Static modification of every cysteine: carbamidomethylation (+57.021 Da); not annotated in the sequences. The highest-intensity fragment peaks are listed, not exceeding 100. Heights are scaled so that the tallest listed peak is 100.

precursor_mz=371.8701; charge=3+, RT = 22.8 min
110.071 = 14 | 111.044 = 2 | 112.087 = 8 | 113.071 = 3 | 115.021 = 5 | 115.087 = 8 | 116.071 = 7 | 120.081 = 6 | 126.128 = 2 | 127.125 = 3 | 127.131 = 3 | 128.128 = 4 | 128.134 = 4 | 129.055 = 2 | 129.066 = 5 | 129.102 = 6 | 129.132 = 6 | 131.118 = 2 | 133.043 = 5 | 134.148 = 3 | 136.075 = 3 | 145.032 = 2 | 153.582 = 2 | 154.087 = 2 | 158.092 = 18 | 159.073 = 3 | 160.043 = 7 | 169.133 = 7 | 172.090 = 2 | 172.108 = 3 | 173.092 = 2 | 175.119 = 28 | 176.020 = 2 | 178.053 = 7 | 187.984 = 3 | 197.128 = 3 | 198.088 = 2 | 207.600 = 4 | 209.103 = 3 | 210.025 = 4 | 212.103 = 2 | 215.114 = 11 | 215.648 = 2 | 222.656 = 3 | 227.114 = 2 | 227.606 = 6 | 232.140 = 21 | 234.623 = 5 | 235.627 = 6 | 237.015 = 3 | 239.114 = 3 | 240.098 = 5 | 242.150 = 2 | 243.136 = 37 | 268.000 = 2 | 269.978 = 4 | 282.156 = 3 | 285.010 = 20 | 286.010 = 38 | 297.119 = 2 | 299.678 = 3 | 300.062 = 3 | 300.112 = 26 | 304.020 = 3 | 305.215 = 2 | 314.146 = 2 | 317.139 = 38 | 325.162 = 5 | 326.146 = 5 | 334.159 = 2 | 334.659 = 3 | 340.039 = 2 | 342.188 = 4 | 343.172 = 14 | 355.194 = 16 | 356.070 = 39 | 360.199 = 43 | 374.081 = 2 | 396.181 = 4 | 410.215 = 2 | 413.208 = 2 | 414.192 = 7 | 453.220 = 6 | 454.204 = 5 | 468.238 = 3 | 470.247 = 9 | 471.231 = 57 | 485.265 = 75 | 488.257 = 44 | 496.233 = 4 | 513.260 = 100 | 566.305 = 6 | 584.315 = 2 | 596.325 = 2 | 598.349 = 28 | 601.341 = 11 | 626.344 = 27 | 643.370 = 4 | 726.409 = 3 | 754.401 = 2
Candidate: CRPVLQQGR [99%]
Formula: C45H80N18O13S
Precursor error: +1.1 ppm
Observed mass: 1112.588 Da
Ions assigned:
| m/z | ion |
|---|---|
| 513.26 | b4 |
| 485.27 | a4 |
| 471.23 | y4-NH3 |
| 488.26 | y4 |
| 360.20 | y3 |
| 317.14 | b2 |
| 598.35 | a5 |
| 175.12 | y1 |
| 626.34 | b5 |
| 300.11 | b2-NH3 |
| 232.14 | y2 |
| 158.09 | y1-NH3 |
| 343.17 | y3-NH3 |
| 215.11 | y2-NH3 |
| 601.34 | y5 |
| 470.25 | b8(2+) |
| 112.09 | immonium R-NH3 |
| 169.13 | int PV-CO |
| 414.19 | b3 |
| 133.04 | a1 |
| 396.18 | b3-H2O |
| 207.60 | b3(2+) |
| 342.19 | y3-H2O |
| 496.23 | b4-NH3 |
| 197.13 | int PV |
| 159.07 | b2(2+) |
| 726.41 | a6 |
| 754.40 | b6 |
| 584.32 | y5-NH3 |
| 242.15 | int LQ |
| 172.09 | y3-NH3(2+) |
| 314.15 | int QQG |

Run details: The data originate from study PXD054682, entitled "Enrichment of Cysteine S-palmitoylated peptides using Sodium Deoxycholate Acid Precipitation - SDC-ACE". The study's record names Acyrthosiphon pisum and Mus musculus. Conditions of this sample: material: tissue membrane protein fraction (pooled TMT mix of six tissues); tmt channels: kidney, heart, brain, liver, brown adipose tissue, white adipose tissue (2 replicates each), tissue mixture; extract: SDC-ACE enriched de-palmitoylated peptides; method: TMTpro labelling, high pH RP fractionation, Orbitrap Exploris 480, HCD; fraction: high pH fraction 03. Proteolytic enzyme: trypsin. Fragmentation technique: HCD.